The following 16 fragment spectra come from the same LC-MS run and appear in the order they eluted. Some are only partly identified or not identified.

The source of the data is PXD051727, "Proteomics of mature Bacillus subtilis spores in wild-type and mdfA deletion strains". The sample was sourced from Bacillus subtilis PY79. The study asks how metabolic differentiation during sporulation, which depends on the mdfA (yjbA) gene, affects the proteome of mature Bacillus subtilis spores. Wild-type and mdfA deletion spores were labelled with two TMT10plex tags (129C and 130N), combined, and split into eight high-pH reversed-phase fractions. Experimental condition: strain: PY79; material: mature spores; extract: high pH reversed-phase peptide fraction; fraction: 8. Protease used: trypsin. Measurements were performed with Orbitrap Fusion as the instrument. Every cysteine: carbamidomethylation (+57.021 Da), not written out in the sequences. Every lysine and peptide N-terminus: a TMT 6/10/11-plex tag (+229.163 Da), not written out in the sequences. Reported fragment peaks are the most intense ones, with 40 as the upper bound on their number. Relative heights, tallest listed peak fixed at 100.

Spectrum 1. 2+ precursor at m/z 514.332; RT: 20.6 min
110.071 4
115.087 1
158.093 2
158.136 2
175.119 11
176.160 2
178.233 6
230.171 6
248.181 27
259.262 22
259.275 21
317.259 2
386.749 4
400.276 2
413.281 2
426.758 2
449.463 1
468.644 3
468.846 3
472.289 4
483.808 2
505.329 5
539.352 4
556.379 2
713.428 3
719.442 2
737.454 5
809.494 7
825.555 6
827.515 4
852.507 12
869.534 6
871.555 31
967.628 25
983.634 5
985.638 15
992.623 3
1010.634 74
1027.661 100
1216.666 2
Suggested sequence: GIRPTVR (prob. 75%); or VARSPLR (prob. 5%)
Another sequence also explains some of the peaks.
Precursor neutral mass: 1026.649 Da
Identified fragments, taking the likeliest candidate:
m/z 175.119: y1
m/z 472.289: y4
m/z 400.276: b2
m/z 556.379: b3
m/z 158.093: y1-17
m/z 539.352: b3-17
m/z 737.454: b5-17
m/z 505.329: parent-18^2+
m/z 1027.661: parent
m/z 230.171: intact tag

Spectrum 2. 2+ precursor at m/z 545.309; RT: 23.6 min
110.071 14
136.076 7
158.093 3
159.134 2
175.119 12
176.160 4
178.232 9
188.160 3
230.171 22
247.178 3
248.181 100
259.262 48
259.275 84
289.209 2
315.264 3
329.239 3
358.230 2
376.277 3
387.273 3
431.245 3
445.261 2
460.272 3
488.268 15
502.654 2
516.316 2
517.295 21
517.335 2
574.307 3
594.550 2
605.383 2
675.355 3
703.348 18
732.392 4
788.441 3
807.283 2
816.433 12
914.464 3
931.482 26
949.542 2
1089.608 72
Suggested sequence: QSEELVR (prob. 90%)
Share of listed intensity explained: 30% | Bonds covered: 6 of 6 | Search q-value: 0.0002 | Source protein: Stage IV sporulation protein A (spoIVA, P35149) | Precursor neutral mass: 1088.603 Da
Identified fragments:
m/z 175.119: y1
m/z 387.273: y3
m/z 516.316: y4
m/z 732.392: y6
m/z 358.230: b1
m/z 445.261: b2
m/z 574.307: b3
m/z 703.348: b4
m/z 816.433: b5
m/z 158.093: y1-17
m/z 675.355: a4
m/z 788.441: a5
m/z 1089.608: parent
m/z 230.171: intact tag

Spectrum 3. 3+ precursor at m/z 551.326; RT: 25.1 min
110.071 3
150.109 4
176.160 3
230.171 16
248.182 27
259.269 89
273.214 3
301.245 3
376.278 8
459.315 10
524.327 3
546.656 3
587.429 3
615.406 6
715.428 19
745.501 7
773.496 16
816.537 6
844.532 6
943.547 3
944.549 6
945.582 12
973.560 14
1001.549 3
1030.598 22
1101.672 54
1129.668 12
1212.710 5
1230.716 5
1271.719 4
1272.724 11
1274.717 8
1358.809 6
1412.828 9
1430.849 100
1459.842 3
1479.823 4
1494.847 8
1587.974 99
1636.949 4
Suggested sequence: KGEAEGVM(+15.99)K (prob. 90%)
Share of listed intensity explained: 28% | Bonds covered: 6 of 8 | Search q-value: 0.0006 | Source protein: GMP synthase [glutamine-hydrolyzing] (guaA, P29727) | Precursor neutral mass: 1650.956 Da
Identified fragments:
m/z 376.278: y1
m/z 587.429: b1
m/z 773.496: b3
m/z 844.532: b4
m/z 1030.598: b6
m/z 1129.668: b7
m/z 459.315: y2-64
m/z 615.406: y4-64
m/z 1001.549: y8-64
m/z 1212.710: b8-64
m/z 745.501: a3
m/z 816.537: a4
m/z 1101.672: a7
m/z 230.171: intact tag

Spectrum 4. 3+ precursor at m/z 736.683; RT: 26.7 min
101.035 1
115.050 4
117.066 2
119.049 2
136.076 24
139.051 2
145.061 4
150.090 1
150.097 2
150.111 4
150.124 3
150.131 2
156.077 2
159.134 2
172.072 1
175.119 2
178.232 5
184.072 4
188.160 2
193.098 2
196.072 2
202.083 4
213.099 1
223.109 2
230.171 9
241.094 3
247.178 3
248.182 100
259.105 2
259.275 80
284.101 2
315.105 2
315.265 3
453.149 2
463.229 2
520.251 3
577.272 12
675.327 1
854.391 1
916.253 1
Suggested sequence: unidentified
Precursor neutral mass: 2207.027 Da

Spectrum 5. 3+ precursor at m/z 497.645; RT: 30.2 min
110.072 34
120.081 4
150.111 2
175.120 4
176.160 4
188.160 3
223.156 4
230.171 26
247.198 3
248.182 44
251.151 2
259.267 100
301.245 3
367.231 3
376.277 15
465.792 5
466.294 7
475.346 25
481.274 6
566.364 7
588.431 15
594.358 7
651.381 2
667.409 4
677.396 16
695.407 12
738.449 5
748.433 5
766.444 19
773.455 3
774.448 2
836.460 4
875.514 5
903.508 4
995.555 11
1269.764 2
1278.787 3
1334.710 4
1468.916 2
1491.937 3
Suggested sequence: HGGLTAHIVK (prob. 99%)
Share of listed intensity explained: 48% | Bonds covered: 8 of 9 | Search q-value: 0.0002 | Source protein: Probable inactive metalloprotease YmfF (ymfF, O31764) | Precursor neutral mass: 1489.913 Da
Identified fragments:
m/z 376.277: y1
m/z 475.346: y2
m/z 588.431: y3
m/z 367.231: b1
m/z 481.274: b3
m/z 594.358: b4
m/z 695.407: b5
m/z 766.444: b6
m/z 903.508: b7
m/z 677.396: b5-18
m/z 748.433: b6-18
m/z 566.364: a4
m/z 667.409: a5
m/z 738.449: a6
m/z 875.514: a7
m/z 110.072: Imm-H
m/z 230.171: intact tag

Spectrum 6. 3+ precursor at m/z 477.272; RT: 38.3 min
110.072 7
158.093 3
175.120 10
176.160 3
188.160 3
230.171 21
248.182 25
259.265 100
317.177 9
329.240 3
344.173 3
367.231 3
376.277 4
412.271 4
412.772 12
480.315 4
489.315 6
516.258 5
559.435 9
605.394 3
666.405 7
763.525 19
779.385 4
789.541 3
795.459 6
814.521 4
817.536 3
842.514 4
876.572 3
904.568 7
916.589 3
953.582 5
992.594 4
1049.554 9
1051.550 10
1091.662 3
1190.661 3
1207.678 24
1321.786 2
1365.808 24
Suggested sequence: KM(+15.99)FSTWR (prob. 60%)
Precursor neutral mass: 1428.794 Da
Identified fragments:
m/z 175.120: y1
m/z 158.093: y1-17
m/z 344.173: y2-17
m/z 779.385: y6-64
m/z 817.536: b3-64
m/z 904.568: b4-64
m/z 559.435: a1
m/z 230.171: intact tag

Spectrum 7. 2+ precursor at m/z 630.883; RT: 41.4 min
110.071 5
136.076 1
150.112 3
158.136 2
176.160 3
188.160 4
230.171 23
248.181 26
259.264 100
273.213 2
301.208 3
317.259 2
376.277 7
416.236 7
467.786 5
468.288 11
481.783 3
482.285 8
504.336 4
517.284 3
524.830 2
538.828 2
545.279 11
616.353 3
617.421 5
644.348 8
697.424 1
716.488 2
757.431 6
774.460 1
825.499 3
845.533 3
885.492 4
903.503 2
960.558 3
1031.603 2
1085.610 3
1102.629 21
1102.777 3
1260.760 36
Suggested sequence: ADEVLQK (prob. 99%)
Share of listed intensity explained: 38% | Bonds covered: 6 of 6 | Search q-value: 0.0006 | Source protein: NADH dehydrogenase (ahpF, P42974) | Precursor neutral mass: 1259.751 Da
Identified fragments:
m/z 376.277: y1
m/z 504.336: y2
m/z 617.421: y3
m/z 716.488: y4
m/z 845.533: y5
m/z 960.558: y6
m/z 301.208: b1
m/z 416.236: b2
m/z 545.279: b3
m/z 644.348: b4
m/z 757.431: b5
m/z 885.492: b6
m/z 273.213: a1
m/z 517.284: a3
m/z 616.353: a4
m/z 1260.760: parent
m/z 230.171: intact tag

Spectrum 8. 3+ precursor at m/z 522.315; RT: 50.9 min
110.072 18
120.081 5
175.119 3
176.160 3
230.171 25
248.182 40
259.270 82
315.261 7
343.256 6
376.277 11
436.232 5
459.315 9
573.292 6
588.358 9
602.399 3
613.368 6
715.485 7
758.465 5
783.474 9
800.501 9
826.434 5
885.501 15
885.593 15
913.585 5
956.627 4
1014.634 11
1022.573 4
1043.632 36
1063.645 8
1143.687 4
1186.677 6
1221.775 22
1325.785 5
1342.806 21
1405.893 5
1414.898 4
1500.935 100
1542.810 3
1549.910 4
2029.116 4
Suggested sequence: RPFLGIEM(+15.99)K (prob. 90%)
Share of listed intensity explained: 20% | Bonds covered: 3 of 8 | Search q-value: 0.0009 | Source protein: Uncharacterized serine protease YyxA (yyxA, P39668) | Precursor neutral mass: 1563.923 Da
Identified fragments:
m/z 376.277: y1
m/z 800.501: b5
m/z 913.585: b6
m/z 459.315: y2-64
m/z 588.358: y3-64
m/z 758.465: y5-64
m/z 613.368: b3-17
m/z 783.474: b5-17
m/z 602.399: a3
m/z 885.593: a6
m/z 120.081: Imm-F
m/z 230.171: intact tag

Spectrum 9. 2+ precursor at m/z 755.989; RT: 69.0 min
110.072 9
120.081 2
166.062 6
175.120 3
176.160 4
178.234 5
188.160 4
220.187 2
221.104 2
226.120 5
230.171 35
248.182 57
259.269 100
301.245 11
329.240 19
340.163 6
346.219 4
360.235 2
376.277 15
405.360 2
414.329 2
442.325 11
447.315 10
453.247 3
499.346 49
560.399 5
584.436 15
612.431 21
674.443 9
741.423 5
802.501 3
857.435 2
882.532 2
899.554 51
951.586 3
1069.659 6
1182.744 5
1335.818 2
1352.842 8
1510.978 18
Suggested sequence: VLGIPQNLAK (prob. 99%)
Share of listed intensity explained: 58% | Bonds covered: 9 of 9 | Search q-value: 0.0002 | Source protein: Putative lipid kinase BmrU (bmrU, P39074) | Precursor neutral mass: 1509.963 Da
Identified fragments:
m/z 376.277: y1
m/z 447.315: y2
m/z 560.399: y3
m/z 674.443: y4
m/z 802.501: y5
m/z 899.554: y6
m/z 1069.659: y8
m/z 1182.744: y9
m/z 329.240: b1
m/z 442.325: b2
m/z 499.346: b3
m/z 612.431: b4
m/z 951.586: b7
m/z 882.532: y6-17
m/z 301.245: a1
m/z 414.329: a2
m/z 584.436: a4
m/z 1510.978: parent
m/z 226.120: PQ internal
m/z 340.163: PQN internal
m/z 453.247: IPQN internal
m/z 230.171: intact tag

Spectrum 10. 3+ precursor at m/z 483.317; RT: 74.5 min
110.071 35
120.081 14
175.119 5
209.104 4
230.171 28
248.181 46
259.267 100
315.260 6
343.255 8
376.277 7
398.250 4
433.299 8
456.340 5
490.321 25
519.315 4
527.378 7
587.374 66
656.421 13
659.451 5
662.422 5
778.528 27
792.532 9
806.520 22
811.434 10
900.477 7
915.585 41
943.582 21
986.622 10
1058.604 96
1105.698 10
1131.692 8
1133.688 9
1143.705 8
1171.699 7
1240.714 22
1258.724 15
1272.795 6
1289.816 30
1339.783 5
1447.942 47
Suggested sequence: IIAEIFKR (prob. 90%)
Share of listed intensity explained: 20% | Bonds covered: 5 of 7 | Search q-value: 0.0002 | Source protein: DNA-directed RNA polymerase subunit beta' (rpoC, P37871) | Precursor neutral mass: 1446.929 Da
Identified fragments:
m/z 175.119: y1
m/z 792.532: y4
m/z 1105.698: y7
m/z 343.255: b1
m/z 456.340: b2
m/z 527.378: b3
m/z 656.421: b4
m/z 662.422: y3-17
m/z 315.260: a1
m/z 1447.942: parent
m/z 120.081: Imm-F
m/z 230.171: intact tag

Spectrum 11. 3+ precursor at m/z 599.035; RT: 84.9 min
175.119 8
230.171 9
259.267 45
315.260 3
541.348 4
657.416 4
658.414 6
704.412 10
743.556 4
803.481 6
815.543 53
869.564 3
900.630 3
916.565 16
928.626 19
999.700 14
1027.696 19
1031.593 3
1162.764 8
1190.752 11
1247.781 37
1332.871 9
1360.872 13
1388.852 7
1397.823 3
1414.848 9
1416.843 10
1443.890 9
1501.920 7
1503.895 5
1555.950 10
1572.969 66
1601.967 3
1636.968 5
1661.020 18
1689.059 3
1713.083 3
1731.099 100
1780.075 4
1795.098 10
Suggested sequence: LKDLVYGLM(+15.99)LR (prob. 99%)
Share of listed intensity explained: 45% | Bonds covered: 7 of 10 | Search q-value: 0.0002 | Source protein: D-alanyl-D-alanine carboxypeptidase DacB (dacB, P35150) | Precursor neutral mass: 1794.083 Da
Identified fragments:
m/z 175.119: y1
m/z 815.543: b3
m/z 928.626: b4
m/z 1027.696: b5
m/z 1190.752: b6
m/z 1247.781: b7
m/z 1360.872: b8
m/z 541.348: y5-64
m/z 704.412: y6-64
m/z 803.481: y7-64
m/z 916.565: y8-64
m/z 1031.593: y9-64
m/z 1388.852: y10-64
m/z 315.260: a1
m/z 900.630: a4
m/z 999.700: a5
m/z 1162.764: a6
m/z 1332.871: a8
m/z 1795.098: parent
m/z 230.171: intact tag

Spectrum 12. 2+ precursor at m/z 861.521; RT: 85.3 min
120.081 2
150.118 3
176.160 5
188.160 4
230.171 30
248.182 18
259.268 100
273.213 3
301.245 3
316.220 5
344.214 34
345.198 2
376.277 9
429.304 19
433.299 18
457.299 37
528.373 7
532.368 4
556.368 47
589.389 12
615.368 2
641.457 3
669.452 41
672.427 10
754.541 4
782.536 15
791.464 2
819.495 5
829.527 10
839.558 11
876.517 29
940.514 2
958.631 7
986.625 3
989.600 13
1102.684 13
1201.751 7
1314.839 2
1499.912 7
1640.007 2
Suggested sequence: NIVLIGFM(+15.99)GVGK (prob. 99%)
Share of listed intensity explained: 73% | Bonds covered: 11 of 11 | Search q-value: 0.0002 | Source protein: Shikimate kinase (aroK, P37944) | Precursor neutral mass: 1721.027 Da
Identified fragments:
m/z 376.277: y1
m/z 433.299: y2
m/z 532.368: y3
m/z 589.389: y4
m/z 940.514: y7
m/z 344.214: b1
m/z 457.299: b2
m/z 556.368: b3
m/z 669.452: b4
m/z 782.536: b5
m/z 839.558: b6
m/z 986.625: b7
m/z 672.427: y5-64
m/z 819.495: y6-64
m/z 876.517: y7-64
m/z 989.600: y8-64
m/z 1102.684: y9-64
m/z 1201.751: y10-64
m/z 1314.839: y11-64
m/z 316.220: a1
m/z 429.304: a2
m/z 528.373: a3
m/z 641.457: a4
m/z 754.541: a5
m/z 958.631: a7
m/z 829.527: parent-64^2+
m/z 120.081: Imm-F
m/z 230.171: intact tag

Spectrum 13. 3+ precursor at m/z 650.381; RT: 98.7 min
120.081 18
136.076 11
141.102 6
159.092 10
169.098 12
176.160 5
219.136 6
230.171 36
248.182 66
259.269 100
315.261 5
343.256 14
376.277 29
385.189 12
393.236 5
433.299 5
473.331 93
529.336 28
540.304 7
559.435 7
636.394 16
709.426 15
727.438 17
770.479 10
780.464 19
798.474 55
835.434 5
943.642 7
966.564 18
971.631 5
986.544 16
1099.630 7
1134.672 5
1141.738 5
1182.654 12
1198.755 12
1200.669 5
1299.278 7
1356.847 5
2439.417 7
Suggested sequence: LWPTAPAFSLYPK (prob. 99%)
Share of listed intensity explained: 61% | Bonds covered: 9 of 12 | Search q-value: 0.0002 | Source protein: Bifunctional cytochrome P450/NADPH--P450 reductase 1 (cypD, O08394) | Precursor neutral mass: 1948.121 Da
Identified fragments:
m/z 376.277: y1
m/z 473.331: y2
m/z 636.394: y3
m/z 343.256: b1
m/z 529.336: b2
m/z 727.438: b4
m/z 798.474: b5
m/z 966.564: b7
m/z 1200.669: b9
m/z 709.426: b4-18
m/z 780.464: b5-18
m/z 1182.654: b9-18
m/z 315.261: a1
m/z 770.479: a5
m/z 141.102: AP-28 internal
m/z 169.098: AP internal
m/z 385.189: WPT internal
m/z 120.081: Imm-F
m/z 136.076: Imm-Y
m/z 159.092: Imm-W
m/z 230.171: intact tag

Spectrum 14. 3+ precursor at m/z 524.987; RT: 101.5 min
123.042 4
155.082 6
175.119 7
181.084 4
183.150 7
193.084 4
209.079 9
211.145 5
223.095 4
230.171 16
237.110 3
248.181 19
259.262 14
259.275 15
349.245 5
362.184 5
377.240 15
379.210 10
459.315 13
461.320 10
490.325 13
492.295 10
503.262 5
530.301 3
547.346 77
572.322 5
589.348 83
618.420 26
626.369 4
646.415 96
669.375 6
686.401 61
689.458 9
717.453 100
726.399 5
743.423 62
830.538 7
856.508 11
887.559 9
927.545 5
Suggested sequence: FLGVAIGPPIFGR (prob. 99%)
Share of listed intensity explained: 85% | Bonds covered: 11 of 12 | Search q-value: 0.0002 | Source protein: Uncharacterized MFS-type transporter YitG (yitG, Q796Q1) | Precursor neutral mass: 1571.939 Da
Identified fragments:
m/z 175.119: y1
m/z 379.210: y3
m/z 492.295: y4
m/z 589.348: y5
m/z 686.401: y6
m/z 743.423: y7
m/z 856.508: y8
m/z 927.545: y9
m/z 377.240: b1
m/z 490.325: b2
m/z 547.346: b3
m/z 646.415: b4
m/z 717.453: b5
m/z 830.538: b6
m/z 887.559: b7
m/z 362.184: y3-17
m/z 572.322: y5-17
m/z 669.375: y6-17
m/z 726.399: y7-17
m/z 349.245: a1
m/z 618.420: a4
m/z 689.458: a5
m/z 155.082: GP internal
m/z 183.150: PI-28 internal
m/z 211.145: PI internal
m/z 230.171: intact tag

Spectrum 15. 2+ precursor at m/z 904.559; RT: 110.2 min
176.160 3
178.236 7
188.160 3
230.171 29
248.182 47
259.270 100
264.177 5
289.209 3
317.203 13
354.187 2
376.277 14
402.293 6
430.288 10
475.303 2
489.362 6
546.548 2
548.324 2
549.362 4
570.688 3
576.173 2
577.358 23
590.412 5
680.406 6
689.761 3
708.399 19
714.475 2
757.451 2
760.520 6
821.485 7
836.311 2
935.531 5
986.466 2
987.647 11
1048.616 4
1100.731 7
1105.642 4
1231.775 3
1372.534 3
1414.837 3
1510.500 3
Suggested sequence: SLFMIGGLGLTLK (prob. 99%)
Share of listed intensity explained: 49% | Bonds covered: 11 of 12 | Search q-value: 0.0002 | Source protein: NADH dehydrogenase-like protein YumB (yumB, O05267) | Precursor neutral mass: 1807.103 Da
Identified fragments:
m/z 376.277: y1
m/z 489.362: y2
m/z 590.412: y3
m/z 760.520: y5
m/z 987.647: y8
m/z 1100.731: y9
m/z 1231.775: y10
m/z 317.203: b1
m/z 430.288: b2
m/z 577.358: b3
m/z 708.399: b4
m/z 821.485: b5
m/z 935.531: b7
m/z 1048.616: b8
m/z 1105.642: b9
m/z 1414.837: b12-18
m/z 289.209: a1
m/z 402.293: a2
m/z 549.362: a3
m/z 680.406: a4
m/z 230.171: intact tag

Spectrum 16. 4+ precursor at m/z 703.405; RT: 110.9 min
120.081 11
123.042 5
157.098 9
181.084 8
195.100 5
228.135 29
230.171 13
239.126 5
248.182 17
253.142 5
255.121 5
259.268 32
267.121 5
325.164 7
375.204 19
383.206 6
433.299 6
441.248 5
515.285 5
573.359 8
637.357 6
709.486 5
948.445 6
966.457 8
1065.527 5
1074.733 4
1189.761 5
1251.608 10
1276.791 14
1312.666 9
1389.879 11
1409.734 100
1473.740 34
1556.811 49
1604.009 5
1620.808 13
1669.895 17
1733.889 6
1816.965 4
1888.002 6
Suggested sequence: WGM(+15.99)TSSAVAATLLSDLVEKK (prob. 90%)
Share of listed intensity explained: 14% | Bonds covered: 7 of 19 | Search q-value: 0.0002 | Source protein: Putative Rieske 2Fe-2S iron-sulfur protein YhfW (yhfW, O07622) | Precursor neutral mass: 2809.591 Da
Identified fragments:
m/z 1074.733: y5
m/z 1189.761: y6
m/z 1276.791: y7
m/z 1389.879: y8
m/z 1604.009: y10
m/z 966.457: b7
m/z 1065.527: b8
m/z 948.445: b7-18
m/z 230.171: intact tag